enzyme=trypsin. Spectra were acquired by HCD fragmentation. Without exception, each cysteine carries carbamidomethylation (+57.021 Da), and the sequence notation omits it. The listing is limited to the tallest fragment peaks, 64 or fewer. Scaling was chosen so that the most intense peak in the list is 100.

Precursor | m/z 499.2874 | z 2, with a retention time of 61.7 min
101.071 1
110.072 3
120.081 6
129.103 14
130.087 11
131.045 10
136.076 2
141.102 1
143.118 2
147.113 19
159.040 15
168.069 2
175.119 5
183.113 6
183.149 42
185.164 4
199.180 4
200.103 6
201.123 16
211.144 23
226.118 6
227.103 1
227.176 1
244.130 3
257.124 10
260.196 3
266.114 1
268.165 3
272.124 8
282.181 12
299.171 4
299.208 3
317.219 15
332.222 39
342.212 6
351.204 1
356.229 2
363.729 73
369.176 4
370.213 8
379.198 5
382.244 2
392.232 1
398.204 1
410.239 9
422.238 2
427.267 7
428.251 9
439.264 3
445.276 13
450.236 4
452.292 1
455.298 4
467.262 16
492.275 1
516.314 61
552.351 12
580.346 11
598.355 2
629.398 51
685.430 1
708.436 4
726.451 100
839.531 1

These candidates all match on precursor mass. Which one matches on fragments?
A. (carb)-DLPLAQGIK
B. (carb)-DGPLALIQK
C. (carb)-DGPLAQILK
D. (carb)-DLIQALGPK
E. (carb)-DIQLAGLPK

A, that is, (carb)-DLPLAQGIK. Matched b and y ions stand at 12 for A, 3 for B, 4 for C, 6 for D and 6 for E.

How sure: 0.99
Labelled peaks: imm Q 101.071, y1-H2O 129.103, y1-NH3 130.087, a1 131.045, y1 147.113, b1 159.040, internal LP-CO 183.149, internal AQ 200.103, internal LP 211.144, a2 244.130, internal AQG 257.124, y2 260.196, b2 272.124, internal PLA 282.181, internal QGI 299.171, y3-H2O 299.208, y3 317.219, y7++ 363.729, b3 369.176, internal PLAQ 410.239, y4-H2O 427.267, y4-NH3 428.251, y4 445.276, internal PLAQG 467.262, y5 516.314, internal PLAQGI 580.346, y6 629.398, y7 726.451, y8 839.531